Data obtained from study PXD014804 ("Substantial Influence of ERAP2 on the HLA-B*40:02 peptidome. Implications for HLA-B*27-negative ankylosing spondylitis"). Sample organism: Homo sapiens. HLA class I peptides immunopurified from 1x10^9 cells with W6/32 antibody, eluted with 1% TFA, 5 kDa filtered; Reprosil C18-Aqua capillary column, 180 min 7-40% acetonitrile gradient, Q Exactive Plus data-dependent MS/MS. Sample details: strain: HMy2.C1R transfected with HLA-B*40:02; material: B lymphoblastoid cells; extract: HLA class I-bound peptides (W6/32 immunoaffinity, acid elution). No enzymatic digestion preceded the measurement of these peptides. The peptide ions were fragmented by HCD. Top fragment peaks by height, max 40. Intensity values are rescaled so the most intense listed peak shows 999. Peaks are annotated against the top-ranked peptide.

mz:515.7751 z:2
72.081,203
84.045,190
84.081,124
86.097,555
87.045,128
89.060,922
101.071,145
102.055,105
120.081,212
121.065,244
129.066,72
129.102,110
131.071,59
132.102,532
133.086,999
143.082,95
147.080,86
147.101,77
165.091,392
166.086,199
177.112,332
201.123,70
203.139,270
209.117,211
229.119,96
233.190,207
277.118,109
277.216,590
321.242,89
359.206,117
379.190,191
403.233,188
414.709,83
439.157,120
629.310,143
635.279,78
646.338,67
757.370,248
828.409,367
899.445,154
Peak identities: immonium E-H2O (84.045) | immonium K-NH3 (84.081) | immonium L/I (86.097) | immonium Q (101.071) | immonium E (102.055) | y_1 (132.102) | y_2 (203.139) | b_6^2 (379.190) | b_7^2 (414.709) | b_5 (629.310) | b_6 (757.370) | b_7 (828.409) | b_8 (899.445)
Ranking:
- KEEELQAAL [almost certain]
Modified residues: none
Elemental formula: C44H75N11O17
Theoretical neutral mass: 1029.5342 Da
Error: +1.4 ppm
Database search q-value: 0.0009
Observed mass: 1029.536 Da
Order taken from the database: K1-L5